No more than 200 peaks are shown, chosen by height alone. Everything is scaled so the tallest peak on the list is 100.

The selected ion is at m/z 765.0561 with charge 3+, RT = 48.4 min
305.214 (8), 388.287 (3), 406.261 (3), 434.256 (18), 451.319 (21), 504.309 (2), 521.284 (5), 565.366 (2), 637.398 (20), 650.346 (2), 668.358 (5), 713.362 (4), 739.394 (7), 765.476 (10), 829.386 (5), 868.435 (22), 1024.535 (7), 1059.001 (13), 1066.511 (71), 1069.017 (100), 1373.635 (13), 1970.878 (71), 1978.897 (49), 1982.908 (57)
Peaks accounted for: [(868.435, "b5"), (451.319, "y1"), (637.398, "y2"), (434.256, "b1"), (305.214, "intact tag"), (739.394, "b4"), (1024.535, "y6"), (668.358, "b3"), (521.284, "b2"), (713.362, "y9^2"), (406.261, "a1"), (650.346, "b3-H2O")]
Proposed sequence: [TMTpro]-ESFAEMNRGSNEWK[TMTpro] 0.99
Mods: a TMTpro tag on the N-terminus and a TMTpro tag on K14
Formula: C87[13C]14H155N23[15N]4O31S
Calculated mass: 2292.1454 Da
Precursor error: +0.5 ppm
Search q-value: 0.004
Protein's organism: Homo sapiens
Neutral mass: 2292.146 Da
Order not shown by the fragments: M6-R8, G9-E12

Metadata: The biological source of the sample is Homo sapiens. Recorded for this sample: run type: fraction series; extract: whole proteome (no phospho-enrichment); tmt channels: vehicle (DMSO) or ALK inhibitor (AL1), monoculture or coculture with fibroblasts, 4 replicates each; fraction: 13. The sample was digested using trypsin. Data acquired on Q Exactive.